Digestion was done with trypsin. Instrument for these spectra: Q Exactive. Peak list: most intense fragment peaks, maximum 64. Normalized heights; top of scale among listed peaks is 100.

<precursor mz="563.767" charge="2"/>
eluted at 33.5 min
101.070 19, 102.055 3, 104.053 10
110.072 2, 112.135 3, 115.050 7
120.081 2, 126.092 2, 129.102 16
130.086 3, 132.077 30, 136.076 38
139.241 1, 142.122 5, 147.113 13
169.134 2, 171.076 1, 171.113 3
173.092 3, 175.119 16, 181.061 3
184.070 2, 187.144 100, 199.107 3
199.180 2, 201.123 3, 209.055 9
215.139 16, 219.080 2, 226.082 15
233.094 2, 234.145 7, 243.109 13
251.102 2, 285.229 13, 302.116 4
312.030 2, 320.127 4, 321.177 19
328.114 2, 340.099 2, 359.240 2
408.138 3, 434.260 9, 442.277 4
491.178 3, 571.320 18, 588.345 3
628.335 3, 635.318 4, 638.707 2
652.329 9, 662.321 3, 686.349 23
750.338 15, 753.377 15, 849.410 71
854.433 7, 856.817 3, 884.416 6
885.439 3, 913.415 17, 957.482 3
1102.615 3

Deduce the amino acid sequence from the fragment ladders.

For the precursor at m/z 563.767 in charge state 2+, the neutral mass is 1125.519 Da.

y series | from C-terminus | start H2O + H+ (19.018):
y1 147.113: +128.095 = K
y2 234.145: +87.032 = S
y3 321.177: +87.032 = S
y4 434.260: +113.083 = L/I
y6 652.329: +218.069 = a gap that fits A + M(+15.99), or M + S (order open)
y7 753.377: +101.048 = T
y8 884.416: +131.039 = M
Interval from the last y ion to the full peptide (MH+): 242.11 = a gap that fits E + L/I, or N + Q (order open)

That gives <242.11>MT<218.069>LSSK; these steps do not settle the rest. Any L could be I.

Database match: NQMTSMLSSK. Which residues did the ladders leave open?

NQ weighs 242.102, for the gap of 242.11.
SM weighs 218.073, for the gap of 218.069.
Total: 1125.516 Da calculated, 1125.519 Da from the precursor.

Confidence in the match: very strong, 99%
What each peak is:
147.113 → y1+ +K
234.145 → y2+ +S
321.177 → y3+ +S
434.260 → y4+ +L
652.329 → y6+ +SM
753.377 → y7+ +T
884.416 → y8+ +M
243.109 → b2+ +NQ
129.102 → y1-H2O+
130.086 → y1-NH3+
635.318 → y6-NH3+
226.082 → b2-NH3+
101.070 → immonium Q
104.053 → immonium M